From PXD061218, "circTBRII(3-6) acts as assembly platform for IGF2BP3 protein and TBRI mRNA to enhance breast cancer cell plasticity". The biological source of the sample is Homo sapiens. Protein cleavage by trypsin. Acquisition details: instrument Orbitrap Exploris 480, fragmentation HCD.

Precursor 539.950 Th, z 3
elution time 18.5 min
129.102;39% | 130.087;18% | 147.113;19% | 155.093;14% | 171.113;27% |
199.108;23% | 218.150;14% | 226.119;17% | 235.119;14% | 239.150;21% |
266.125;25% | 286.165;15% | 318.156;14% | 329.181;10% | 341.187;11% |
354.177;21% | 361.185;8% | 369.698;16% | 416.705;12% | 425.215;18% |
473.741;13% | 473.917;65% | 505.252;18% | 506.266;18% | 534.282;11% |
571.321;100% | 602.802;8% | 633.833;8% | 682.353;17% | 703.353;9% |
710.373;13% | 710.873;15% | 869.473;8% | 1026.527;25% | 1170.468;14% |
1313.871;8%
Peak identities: 147.113 -> y1 | 218.150 -> y2 | 571.321 -> y5 | 286.165 -> y5^2+ | 1026.527 -> y9 | 710.373 -> y12^2+ | 473.917 -> y12^3+ | 506.266 -> y13^3+ | 199.108 -> b2 | 129.102 -> y1-H2O | 130.087 -> y1-NH3 | 329.181 -> y3-NH3 | 682.353 -> y6-NH3 | 505.252 -> y9-NH3^2+ | 318.156 -> b3-H2O | 171.113 -> a2 | 226.119 -> QP internal | 235.119 -> PH internal | 266.125 -> HQ internal | 354.177 -> QPQ internal | 425.215 -> PQQA internal | 710.873 -> y12^2+ M+1
Interpretation: TPHQKPTEQPQQAK (confidence 0.90)
Monoisotopic mass: 1616.8271 Da | Matched intensity: 77% | Bond coverage: 6 of 13 | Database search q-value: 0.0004